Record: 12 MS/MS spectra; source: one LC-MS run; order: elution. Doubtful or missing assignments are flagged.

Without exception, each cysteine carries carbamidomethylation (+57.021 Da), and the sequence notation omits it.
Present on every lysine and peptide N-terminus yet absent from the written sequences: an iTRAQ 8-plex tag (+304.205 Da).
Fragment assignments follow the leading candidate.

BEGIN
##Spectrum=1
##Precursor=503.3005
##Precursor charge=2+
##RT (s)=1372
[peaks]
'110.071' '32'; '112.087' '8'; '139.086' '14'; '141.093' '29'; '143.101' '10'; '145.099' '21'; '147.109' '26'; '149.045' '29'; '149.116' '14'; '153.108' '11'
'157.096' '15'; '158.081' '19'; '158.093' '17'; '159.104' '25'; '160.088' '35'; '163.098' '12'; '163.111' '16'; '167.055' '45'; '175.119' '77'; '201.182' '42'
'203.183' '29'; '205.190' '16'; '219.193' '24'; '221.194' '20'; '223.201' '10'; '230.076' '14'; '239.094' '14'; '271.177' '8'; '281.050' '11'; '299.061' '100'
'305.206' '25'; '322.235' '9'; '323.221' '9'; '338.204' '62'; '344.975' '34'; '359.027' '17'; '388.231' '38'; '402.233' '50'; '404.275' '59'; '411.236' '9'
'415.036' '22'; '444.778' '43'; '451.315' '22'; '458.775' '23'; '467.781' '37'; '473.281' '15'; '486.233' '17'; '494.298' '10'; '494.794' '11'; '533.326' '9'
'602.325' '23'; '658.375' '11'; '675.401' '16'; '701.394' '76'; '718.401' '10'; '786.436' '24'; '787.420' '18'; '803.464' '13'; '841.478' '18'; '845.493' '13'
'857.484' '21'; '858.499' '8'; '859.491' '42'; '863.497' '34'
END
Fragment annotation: 175.12 y1 +R | 473.28 y5 | 602.33 y6 +E | 404.28 b1 +V | 533.33 b2 +E | 718.40 b5 +AGG | 158.09 y1-NH3 | 271.18 y2-NH3 | 494.30 precursor-H2O²⁺ | 494.79 precursor-NH3²⁺ | 112.09 imm R-NH3
Candidate: VEAGGLR
Match confidence: uncertain

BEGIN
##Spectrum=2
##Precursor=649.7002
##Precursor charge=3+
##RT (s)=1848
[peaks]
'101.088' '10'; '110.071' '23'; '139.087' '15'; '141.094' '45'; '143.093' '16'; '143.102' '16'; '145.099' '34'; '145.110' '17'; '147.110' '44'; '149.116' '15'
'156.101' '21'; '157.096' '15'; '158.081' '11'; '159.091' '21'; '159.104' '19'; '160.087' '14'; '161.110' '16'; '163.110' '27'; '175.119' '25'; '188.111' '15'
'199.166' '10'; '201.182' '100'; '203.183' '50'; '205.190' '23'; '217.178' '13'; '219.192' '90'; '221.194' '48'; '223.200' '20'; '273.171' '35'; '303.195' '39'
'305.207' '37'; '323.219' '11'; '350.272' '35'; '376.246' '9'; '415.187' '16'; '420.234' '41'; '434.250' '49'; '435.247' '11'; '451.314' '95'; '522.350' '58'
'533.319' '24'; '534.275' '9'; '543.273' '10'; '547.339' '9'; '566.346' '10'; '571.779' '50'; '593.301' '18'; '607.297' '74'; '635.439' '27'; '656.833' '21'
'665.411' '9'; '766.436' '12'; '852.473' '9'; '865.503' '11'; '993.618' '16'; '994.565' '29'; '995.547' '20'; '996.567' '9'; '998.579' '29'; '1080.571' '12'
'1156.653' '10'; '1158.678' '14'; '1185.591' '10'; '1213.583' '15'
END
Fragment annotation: 451.31 y1 +K | 522.35 y2 +A | 635.44 y3 +L | 543.27 b6²⁺ | 571.78 b7²⁺ +G | 1213.58 b8 +A | 607.30 b8²⁺ | 656.83 b9²⁺ +V | 534.28 b6-H2O²⁺ | 1185.59 a8
Candidate: RFCETSGAVLAK
Match confidence: favoured

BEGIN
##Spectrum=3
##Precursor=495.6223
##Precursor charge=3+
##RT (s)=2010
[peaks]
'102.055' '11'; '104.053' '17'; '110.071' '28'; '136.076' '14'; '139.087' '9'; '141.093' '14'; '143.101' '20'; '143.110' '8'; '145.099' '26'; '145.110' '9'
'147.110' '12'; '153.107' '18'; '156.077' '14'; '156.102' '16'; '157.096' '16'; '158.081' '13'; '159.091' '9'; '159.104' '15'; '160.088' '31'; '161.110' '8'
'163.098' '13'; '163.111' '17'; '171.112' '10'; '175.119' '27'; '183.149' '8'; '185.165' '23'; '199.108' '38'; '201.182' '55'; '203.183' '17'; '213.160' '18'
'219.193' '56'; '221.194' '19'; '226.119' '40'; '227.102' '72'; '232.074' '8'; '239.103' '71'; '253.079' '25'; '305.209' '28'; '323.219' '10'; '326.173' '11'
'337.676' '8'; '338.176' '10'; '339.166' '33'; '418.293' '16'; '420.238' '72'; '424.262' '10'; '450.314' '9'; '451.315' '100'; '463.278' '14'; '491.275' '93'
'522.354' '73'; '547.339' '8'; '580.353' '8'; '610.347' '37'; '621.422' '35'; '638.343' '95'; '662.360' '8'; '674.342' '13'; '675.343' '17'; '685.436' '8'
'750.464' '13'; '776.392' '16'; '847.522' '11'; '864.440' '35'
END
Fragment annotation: 451.32 y1 +K | 522.35 y2 +A | 621.42 y3 +V | 750.46 y4 +E | 847.52 y5 +P | 424.26 y5²⁺ | 420.24 b1 +D | 491.28 b2 +A | 638.34 b3 +F | 864.44 b5 +PE | 463.28 a2 | 610.35 a3 | 326.17 int PEV | 102.06 imm E
Candidate: DAFPEVAK
Match confidence: secure

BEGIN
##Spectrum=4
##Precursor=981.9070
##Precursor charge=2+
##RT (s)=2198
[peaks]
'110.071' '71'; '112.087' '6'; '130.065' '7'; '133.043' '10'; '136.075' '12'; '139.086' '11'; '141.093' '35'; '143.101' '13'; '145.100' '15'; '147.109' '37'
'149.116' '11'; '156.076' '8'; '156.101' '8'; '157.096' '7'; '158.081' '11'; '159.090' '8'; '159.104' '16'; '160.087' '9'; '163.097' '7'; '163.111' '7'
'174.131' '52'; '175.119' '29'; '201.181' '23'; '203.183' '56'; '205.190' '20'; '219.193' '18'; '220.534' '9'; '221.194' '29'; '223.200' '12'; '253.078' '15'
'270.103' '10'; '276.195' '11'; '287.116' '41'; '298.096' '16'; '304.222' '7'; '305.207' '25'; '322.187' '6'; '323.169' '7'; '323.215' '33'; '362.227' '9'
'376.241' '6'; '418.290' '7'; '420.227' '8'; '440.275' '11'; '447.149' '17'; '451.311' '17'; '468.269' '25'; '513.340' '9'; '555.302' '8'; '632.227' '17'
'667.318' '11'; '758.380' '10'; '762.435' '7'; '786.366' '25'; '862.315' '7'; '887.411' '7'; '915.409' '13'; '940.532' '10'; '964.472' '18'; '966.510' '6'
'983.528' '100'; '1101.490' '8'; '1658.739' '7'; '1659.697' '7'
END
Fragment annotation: none made
Candidate: no confident match

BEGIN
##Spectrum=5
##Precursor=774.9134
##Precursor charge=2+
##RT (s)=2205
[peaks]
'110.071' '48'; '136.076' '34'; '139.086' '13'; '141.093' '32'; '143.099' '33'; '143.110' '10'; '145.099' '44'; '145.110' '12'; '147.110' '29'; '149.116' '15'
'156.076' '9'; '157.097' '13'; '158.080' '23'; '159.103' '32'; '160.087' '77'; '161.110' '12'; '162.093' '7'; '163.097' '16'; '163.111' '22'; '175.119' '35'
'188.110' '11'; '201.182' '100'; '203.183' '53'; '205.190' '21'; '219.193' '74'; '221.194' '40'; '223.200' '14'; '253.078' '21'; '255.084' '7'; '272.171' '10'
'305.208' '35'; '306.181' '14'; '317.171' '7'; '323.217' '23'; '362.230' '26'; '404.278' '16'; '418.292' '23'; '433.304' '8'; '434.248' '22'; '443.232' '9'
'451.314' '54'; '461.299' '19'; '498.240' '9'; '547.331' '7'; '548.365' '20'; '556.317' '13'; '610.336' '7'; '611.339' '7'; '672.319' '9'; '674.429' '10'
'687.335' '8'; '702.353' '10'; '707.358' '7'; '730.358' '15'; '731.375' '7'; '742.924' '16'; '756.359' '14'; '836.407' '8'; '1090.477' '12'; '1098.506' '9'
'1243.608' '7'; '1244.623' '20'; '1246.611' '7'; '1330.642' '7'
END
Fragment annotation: 451.31 y1 +K | 362.23 b1 +G | 461.30 b2 +V | 836.41 b5 +MED | 1098.51 b7 +FD | 433.30 a2 | 305.21 intact tag
Candidate: GVMEDFDK
Match confidence: uncertain

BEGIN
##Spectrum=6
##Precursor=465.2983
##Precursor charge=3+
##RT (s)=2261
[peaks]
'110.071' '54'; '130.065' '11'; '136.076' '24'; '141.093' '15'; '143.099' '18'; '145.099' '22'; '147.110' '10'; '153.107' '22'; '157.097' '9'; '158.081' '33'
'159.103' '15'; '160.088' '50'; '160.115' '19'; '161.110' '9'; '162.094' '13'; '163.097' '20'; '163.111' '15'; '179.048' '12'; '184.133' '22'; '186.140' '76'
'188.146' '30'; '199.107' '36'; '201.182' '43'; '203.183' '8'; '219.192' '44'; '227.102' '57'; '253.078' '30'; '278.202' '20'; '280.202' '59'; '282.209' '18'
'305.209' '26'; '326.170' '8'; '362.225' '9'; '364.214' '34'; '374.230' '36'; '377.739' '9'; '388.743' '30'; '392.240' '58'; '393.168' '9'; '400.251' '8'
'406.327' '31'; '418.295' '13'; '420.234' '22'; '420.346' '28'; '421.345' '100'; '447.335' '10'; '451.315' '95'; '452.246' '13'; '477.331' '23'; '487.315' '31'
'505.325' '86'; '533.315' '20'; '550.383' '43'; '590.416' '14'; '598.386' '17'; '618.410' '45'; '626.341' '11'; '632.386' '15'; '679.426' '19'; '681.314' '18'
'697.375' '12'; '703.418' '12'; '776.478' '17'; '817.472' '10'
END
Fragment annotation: 451.32 y1 +K | 550.38 y2 +V | 679.43 y3 +E | 776.48 y4 +P | 388.74 y4²⁺ | 392.24 b1 +S | 505.33 b2 +L | 618.41 b3 +L | 487.32 b2-H2O | 477.33 a2 | 590.42 a3 | 326.17 int PEV | 305.21 intact tag
Candidate: SLLPEVK
Match confidence: probable

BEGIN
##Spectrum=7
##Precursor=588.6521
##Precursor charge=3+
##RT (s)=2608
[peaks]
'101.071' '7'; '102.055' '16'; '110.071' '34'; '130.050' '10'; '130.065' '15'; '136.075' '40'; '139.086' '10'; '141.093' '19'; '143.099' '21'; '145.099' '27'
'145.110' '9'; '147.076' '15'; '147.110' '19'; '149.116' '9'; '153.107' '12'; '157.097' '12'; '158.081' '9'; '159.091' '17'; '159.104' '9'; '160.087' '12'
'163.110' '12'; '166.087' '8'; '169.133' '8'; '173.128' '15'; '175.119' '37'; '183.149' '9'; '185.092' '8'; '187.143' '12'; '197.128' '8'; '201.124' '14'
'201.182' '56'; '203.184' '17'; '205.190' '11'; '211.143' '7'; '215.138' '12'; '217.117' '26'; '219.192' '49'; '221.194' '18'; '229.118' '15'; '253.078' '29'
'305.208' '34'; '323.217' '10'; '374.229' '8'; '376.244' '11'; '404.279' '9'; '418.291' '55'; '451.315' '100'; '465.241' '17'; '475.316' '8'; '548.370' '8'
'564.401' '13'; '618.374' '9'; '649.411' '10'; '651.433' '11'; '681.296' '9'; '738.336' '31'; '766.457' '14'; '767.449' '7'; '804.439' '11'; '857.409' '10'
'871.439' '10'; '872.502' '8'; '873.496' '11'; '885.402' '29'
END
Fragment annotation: 451.32 y1 +K | 564.40 y2 +L | 651.43 y3 +S | 766.46 y4 +D | 465.24 b1 +C | 738.34 b4 +SEG | 885.40 b5 +F | 857.41 a5 | 102.06 imm E | 305.21 intact tag
Candidate: CSEGFLDSLK
Match confidence: probable

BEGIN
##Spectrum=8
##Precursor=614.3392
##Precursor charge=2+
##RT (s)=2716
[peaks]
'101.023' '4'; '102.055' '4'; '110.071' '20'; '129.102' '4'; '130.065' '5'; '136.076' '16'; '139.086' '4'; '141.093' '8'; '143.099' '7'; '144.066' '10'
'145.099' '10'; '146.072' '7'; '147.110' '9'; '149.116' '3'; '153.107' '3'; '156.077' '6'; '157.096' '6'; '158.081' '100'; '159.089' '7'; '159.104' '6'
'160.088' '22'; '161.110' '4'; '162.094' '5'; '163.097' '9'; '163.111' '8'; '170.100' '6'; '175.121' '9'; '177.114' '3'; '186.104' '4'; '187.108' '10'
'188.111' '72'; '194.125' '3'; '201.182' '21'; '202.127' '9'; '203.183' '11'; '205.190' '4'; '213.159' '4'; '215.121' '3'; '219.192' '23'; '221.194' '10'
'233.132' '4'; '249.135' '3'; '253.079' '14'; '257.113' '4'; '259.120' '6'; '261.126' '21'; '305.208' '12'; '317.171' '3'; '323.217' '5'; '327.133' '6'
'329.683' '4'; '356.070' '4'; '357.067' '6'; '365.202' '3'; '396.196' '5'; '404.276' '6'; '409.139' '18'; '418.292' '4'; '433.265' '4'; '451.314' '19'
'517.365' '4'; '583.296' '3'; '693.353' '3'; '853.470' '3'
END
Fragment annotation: none made
Candidate: none found

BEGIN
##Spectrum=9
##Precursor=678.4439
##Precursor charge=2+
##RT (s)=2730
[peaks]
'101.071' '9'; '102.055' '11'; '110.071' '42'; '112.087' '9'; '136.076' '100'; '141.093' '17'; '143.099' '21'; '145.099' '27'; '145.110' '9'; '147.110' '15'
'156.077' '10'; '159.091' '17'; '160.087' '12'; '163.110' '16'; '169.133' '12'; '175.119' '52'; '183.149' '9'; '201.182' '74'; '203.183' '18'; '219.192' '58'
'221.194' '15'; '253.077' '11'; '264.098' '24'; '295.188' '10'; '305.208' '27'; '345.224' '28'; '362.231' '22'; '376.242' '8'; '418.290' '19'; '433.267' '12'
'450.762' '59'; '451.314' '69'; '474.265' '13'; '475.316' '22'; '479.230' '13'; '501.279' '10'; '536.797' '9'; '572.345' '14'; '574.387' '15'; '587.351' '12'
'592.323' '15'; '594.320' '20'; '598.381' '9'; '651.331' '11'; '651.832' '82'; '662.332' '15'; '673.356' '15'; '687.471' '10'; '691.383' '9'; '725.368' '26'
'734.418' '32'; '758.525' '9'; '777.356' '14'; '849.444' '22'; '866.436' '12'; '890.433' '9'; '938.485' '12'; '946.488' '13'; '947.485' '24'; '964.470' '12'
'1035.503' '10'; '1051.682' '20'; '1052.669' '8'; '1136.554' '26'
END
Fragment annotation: 451.31 y1 +K | 598.38 y2 +F | 362.23 b1 +G | 475.32 b2 +I | 574.39 b3 +V | 687.47 b4 +L
Candidate: GIVLAFK
Match confidence: probable
Another precursor seems to contribute: QRPVDTADDFIEGLR, 3+, precursor 679.36. Ions: 175.12 y1 | 345.22 y3 | 474.27 y4 | 587.35 y5 | 734.42 y6 | 849.44 y7 | 964.47 y8 | 1035.50 y9 | 1136.55 y10

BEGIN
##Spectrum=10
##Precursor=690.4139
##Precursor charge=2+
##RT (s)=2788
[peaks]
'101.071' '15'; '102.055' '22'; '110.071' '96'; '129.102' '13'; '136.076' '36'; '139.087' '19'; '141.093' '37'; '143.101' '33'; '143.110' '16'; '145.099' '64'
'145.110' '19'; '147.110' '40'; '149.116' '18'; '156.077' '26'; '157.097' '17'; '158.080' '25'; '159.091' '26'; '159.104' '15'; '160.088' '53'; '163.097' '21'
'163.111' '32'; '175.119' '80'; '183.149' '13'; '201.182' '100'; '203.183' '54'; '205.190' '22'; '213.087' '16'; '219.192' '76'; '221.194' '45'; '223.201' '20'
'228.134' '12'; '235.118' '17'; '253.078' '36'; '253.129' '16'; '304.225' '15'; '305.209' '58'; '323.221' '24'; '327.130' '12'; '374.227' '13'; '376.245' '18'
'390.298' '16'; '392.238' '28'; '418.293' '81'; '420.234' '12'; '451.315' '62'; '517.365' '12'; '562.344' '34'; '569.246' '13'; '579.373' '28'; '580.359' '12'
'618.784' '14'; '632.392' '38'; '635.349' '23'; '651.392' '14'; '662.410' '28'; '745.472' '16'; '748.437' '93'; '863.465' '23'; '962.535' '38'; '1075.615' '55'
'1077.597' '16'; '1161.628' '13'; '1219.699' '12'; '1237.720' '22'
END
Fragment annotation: 175.12 y1 +R | 635.35 y5 | 748.44 y6 +L | 863.47 y7 +D | 962.54 y8 +V | 418.29 b1 +I | 517.37 b2 +V | 632.39 b3 +D | 745.47 b4 +L | 390.30 a1 | 136.08 imm Y
Candidate: IVDLPYTVR
Match confidence: favoured

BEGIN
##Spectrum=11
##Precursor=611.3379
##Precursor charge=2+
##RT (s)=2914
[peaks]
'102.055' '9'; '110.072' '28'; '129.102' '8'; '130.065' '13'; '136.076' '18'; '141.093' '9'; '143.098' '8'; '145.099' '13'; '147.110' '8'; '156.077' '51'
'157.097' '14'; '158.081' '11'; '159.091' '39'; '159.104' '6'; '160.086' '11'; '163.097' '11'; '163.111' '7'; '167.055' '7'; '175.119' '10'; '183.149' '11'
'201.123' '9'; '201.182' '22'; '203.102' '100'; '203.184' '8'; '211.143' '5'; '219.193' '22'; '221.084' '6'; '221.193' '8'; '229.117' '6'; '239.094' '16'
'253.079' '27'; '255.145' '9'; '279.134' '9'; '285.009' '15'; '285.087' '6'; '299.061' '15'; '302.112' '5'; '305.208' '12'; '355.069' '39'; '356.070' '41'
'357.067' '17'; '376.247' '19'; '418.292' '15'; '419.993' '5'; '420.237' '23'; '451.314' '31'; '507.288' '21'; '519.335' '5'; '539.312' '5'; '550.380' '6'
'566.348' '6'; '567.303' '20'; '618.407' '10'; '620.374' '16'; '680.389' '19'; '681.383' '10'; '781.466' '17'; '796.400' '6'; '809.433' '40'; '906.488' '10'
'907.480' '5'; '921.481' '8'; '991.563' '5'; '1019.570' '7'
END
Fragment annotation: 203.10 y2 +PS | 420.24 b1 +D | 567.30 b2 +F | 680.39 b3 +L | 809.43 b4 +E | 906.49 b5 +P | 1019.57 b6 +L | 539.31 a2 | 102.06 imm E
Candidate: DFLEPLPS
Match confidence: favoured

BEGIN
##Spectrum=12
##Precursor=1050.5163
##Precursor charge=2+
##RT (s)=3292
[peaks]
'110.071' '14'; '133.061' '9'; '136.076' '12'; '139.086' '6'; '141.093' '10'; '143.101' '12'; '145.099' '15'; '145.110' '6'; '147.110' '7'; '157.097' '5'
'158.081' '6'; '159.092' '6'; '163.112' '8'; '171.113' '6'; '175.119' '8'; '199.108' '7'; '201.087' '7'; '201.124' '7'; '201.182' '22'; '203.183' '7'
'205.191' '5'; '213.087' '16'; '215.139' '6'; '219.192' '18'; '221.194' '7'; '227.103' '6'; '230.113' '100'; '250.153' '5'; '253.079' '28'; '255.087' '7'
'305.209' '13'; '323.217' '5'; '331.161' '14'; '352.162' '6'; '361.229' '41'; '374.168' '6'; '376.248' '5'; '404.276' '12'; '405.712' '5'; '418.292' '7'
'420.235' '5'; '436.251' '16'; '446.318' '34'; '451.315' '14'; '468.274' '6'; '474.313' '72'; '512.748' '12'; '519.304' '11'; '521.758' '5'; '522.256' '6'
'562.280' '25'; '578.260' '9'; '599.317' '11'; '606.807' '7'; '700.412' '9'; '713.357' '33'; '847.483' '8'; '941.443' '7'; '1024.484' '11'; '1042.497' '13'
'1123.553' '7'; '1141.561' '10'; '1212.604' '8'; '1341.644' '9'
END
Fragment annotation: none made
Candidate: unknown

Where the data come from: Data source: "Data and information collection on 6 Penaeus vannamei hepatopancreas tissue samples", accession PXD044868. Sampled organism(s): Penaeus vannamei. Recorded for this sample: material: hepatopancreas; treatment: white spot syndrome virus infection; time: 12 h post infection. Peptides were produced with trypsin as the protease. The data come from Q Exactive HF.